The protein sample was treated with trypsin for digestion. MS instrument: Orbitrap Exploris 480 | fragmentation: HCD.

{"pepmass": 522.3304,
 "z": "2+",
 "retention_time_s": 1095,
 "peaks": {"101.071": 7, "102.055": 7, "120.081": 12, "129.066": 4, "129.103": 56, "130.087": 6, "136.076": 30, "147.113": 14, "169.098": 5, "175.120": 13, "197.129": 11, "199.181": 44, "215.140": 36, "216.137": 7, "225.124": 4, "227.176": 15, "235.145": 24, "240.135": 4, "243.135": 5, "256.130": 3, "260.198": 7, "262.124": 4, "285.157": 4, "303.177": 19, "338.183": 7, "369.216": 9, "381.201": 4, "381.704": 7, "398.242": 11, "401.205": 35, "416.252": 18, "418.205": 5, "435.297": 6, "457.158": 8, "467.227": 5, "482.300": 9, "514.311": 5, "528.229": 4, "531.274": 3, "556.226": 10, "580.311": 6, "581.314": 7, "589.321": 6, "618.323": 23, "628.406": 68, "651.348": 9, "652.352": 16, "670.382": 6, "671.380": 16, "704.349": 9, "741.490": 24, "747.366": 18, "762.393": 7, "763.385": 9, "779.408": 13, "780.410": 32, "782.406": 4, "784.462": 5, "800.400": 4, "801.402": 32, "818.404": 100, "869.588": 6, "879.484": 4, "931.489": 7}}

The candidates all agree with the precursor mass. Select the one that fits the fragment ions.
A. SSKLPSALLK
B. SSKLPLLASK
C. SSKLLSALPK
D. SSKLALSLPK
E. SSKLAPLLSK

(A)
The b and y ion matches total 9 for A, 6 for B, 6 for C, 6 for D and 6 for E.

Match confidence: 0.99
Peak annotations: 129.103 = y(1)-18, 130.087 = y(1)-17, 147.113 = y(1), 260.198 = y(2), 285.157 = b(3)-18, 398.242 = b(4)-18, 416.252 = b(4), 435.297 = y(8)(2+), 628.406 = y(6), 671.380 = b(7), 741.490 = y(7), 784.462 = b(8), 869.588 = y(8)
Likely interfering peptide: LIAESIDGAR (2+, m/z 522.79): 175.120 = y(1), 227.176 = b(2), 303.177 = y(3), 418.205 = y(4), 618.323 = y(6), 747.366 = y(7), 818.404 = y(8), 931.489 = y(9)